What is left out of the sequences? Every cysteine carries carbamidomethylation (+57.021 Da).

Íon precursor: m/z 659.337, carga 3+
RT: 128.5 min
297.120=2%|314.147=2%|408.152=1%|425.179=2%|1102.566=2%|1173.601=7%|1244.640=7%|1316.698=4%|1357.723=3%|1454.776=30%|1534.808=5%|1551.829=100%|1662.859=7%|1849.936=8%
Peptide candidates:
#1 (-17.03)-QANQPPLAAGSGAATETRPR	fairly high
PTMs: cyclisation to pyroglutamate on the N-terminus | Calculated monoisotopic mass: 1974.9872 Da | Intensity explained: 93% | Bonds covered: 7 of 19 | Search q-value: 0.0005 | From protein: Uncharacterized protein (A0A7I4B6Z3) | Protein's organism: Physcomitrium patens
What each peak is: 297.120 -> b3, 314.147 -> int ANQ, 408.152 -> b4-NH3, 425.179 -> b4, 1102.566 -> y11, 1173.601 -> y12, 1244.640 -> y13, 1357.723 -> y14, 1454.776 -> y15, 1534.808 -> y16-NH3, 1551.829 -> y16, 1662.859 -> y17-NH3

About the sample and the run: The sample comes from Physcomitrium patens. Digestion: trypsin. What were the spectra measured on? LTQ Orbitrap Velos.